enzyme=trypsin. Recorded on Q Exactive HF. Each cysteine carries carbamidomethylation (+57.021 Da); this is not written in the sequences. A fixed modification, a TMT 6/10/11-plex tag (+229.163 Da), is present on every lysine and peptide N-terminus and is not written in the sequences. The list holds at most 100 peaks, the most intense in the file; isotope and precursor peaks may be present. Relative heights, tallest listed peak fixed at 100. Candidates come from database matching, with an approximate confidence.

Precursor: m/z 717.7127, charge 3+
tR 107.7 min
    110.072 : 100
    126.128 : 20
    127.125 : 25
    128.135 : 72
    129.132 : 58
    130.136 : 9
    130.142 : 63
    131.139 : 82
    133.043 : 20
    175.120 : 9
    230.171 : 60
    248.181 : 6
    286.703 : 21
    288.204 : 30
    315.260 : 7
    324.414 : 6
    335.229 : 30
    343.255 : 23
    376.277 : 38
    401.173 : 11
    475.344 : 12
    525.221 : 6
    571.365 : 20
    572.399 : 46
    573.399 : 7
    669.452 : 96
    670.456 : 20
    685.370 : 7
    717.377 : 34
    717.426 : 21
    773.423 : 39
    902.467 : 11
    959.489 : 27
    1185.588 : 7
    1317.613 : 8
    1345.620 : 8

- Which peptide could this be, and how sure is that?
  1. IIDSDEGPECHPPVK, confident

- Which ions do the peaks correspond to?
  110.072: immonium H | 126.128: reporter ion | 127.125: reporter ion | 128.135: reporter ion | 129.132: reporter ion | 130.136: reporter ion | 130.142: reporter ion | 131.139: reporter ion | 133.043: immonium C(cam) | 230.171: tag ion | 286.703: y3++ | 315.260: a1 | 335.229: y4++ | 343.255: b1 | 376.277: y1 | 475.344: y2 | 571.365: b3 | 572.399: y3 | 573.399: y3 13C | 669.452: y4 | 670.456: y4 13C | 773.423: b5 | 902.467: b6 | 959.489: b7 | 1185.588: b9 | 1345.620: b10

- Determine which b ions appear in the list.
  b1, b3, b5, b6, b7, b9 and b10.